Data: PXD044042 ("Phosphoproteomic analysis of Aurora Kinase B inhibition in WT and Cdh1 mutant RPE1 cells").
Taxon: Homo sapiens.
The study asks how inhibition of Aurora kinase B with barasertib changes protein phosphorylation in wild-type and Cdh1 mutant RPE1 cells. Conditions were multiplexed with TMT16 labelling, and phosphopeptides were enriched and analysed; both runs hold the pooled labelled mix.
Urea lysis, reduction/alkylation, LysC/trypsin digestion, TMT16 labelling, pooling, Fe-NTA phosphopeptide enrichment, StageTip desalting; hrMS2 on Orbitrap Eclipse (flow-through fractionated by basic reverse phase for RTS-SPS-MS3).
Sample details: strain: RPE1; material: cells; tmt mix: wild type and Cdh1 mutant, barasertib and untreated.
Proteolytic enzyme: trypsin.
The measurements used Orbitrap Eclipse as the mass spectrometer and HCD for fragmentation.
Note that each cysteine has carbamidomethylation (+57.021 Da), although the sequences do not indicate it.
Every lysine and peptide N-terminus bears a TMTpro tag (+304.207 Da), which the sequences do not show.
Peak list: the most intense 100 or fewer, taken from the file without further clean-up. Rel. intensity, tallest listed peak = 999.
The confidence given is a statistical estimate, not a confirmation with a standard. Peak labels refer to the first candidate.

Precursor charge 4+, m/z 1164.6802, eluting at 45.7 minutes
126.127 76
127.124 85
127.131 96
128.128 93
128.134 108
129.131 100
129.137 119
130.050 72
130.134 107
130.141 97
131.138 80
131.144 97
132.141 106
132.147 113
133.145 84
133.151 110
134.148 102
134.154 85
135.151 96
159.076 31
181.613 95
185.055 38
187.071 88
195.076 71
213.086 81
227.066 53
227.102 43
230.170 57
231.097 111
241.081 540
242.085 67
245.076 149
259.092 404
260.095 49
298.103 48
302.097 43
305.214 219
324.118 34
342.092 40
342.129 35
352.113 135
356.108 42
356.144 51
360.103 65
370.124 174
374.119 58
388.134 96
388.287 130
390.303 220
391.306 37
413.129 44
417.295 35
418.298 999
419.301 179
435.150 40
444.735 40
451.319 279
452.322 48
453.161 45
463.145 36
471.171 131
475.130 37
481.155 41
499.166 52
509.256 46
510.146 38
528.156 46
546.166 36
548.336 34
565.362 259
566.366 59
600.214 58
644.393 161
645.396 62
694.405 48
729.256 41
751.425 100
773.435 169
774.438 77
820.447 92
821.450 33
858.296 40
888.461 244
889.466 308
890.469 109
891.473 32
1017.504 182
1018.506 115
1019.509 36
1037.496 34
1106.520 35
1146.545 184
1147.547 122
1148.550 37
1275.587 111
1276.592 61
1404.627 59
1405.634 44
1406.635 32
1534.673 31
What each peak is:
451.319: y1
565.362: y2
694.405: y3
751.425: y4
418.298: b1
644.393: b3
773.435: b4
888.461: b5
1017.504: b6
1146.545: b7
1275.587: b8
1404.627: b9
548.336: y2-17
820.447: y5-98
1037.496: y7-98
390.303: a1
302.097: GED internal
342.092: EDD-18 internal
356.108: EED-18 internal
356.144: PEE internal
360.103: EDD internal
370.124: EEE-18 internal
374.119: EED internal
388.134: EEE internal
471.171: PEED internal
475.130: DDED internal
600.214: PEEDE internal
729.256: PEEDEE internal
305.214: intact tag
126.127: reporter
127.124: reporter
127.131: reporter
128.128: reporter
128.134: reporter
129.131: reporter
129.137: reporter
130.134: reporter
130.141: reporter
131.138: reporter
131.144: reporter
132.141: reporter
132.147: reporter
133.145: reporter
133.151: reporter
134.148: reporter
134.154: reporter
135.151: reporter
391.306: a1 isotope
419.301: b1 isotope
452.322: y1 isotope
566.366: y2 isotope
645.396: b3 isotope
774.438: b4 isotope
821.450: y5-98 isotope
1018.506: b6 isotope
1019.509: b6 2nd isotope
1147.547: b7 isotope
1148.550: b7 2nd isotope
1276.592: b8 isotope
1405.634: b9 isotope
1406.635: b9 2nd isotope
Best candidate: LPEEDEEEEEEEEEGEDDEDADNDDNS(ph)GCS(ph)GENK
How sure: strong, 90%
PTMs: phosphorylation on S27 and phosphorylation on S30; Intensity explained: 67%; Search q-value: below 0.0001; Neutral mass: 4654.692 Da; Order not shown by the fragments: P2-E3, E10-S30